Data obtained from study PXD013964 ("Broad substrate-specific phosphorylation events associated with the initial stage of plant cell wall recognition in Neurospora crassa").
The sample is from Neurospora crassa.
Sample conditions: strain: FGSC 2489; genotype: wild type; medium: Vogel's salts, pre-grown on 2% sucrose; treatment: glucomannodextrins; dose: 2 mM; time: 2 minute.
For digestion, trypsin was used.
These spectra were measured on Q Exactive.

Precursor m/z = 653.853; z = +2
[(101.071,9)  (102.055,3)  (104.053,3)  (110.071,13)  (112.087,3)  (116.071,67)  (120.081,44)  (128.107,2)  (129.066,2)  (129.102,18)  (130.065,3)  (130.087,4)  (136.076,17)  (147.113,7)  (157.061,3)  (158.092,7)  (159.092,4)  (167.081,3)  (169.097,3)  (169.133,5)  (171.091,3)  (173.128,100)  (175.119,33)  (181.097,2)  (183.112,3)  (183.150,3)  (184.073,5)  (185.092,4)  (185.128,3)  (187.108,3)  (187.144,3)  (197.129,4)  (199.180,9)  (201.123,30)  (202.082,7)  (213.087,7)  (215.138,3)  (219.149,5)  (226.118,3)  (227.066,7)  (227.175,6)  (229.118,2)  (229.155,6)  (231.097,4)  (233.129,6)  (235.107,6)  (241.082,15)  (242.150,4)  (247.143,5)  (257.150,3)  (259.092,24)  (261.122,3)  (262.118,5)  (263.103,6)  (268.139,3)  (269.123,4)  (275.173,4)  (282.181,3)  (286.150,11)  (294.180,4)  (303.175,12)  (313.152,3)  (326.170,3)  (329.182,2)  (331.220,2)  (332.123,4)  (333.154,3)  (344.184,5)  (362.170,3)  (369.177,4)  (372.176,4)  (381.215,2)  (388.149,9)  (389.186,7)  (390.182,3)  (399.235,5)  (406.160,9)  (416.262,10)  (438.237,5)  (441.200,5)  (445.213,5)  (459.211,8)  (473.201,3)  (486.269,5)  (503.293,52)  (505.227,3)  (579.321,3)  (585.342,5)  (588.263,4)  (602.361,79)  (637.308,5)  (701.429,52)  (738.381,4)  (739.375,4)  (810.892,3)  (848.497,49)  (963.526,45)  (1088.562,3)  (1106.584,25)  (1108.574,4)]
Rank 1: SLE[Methyl]DFVVSLQR
Reliability: fairly high, 90%
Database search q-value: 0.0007
Protein match: Plasma membrane ATPase (pma-1, P07038)
Protein positions: 901-911
Species: Neurospora crassa
Measured neutral mass: 1305.691 Da
Residues whose order the peaks leave open: S1-L2
Fragment ions: {"imm. Q": 101.071, "imm. R-NH3": 112.087, "imm. F": 120.081, "y1-NH3": 158.092, "int(VS-H2O)": 169.097, "a2": 173.128, "y1": 175.119, "b2-H2O": 183.112, "int(VS)": 187.108, "b2": 201.123, "int(FV-CO)": 219.149, "int(LE[Methyl]-CO)": 229.155, "int(E[Methyl]D-CO)": 231.097, "int(DF-CO)": 235.107, "int(E[Methyl]D-H2O)": 241.082, "int(LQ)": 242.150, "int(FV)": 247.143, "int(LE[Methyl])": 257.150, "int(E[Methyl]D)": 259.092, "int(DF)": 263.103, "y2-NH3": 286.150, "y2": 303.175, "b3-H2O": 326.170, "int(SLQ)": 329.182, "b3": 344.184, "int(DFV)": 362.170, "int(LE[Methyl]D)": 372.176, "int(E[Methyl]DF-H2O)": 388.149, "y3-NH3": 399.235, "int(E[Methyl]DF)": 406.160, "y3": 416.262, "b4-H2O": 441.200, "b4": 459.211, "y4-NH3": 486.269, "y4": 503.293, "int(E[Methyl]DFV)": 505.227, "b5-H2O": 588.263, "y5": 602.361, "y6": 701.429, "y7": 848.497, "y8": 963.526, "y9": 1106.584}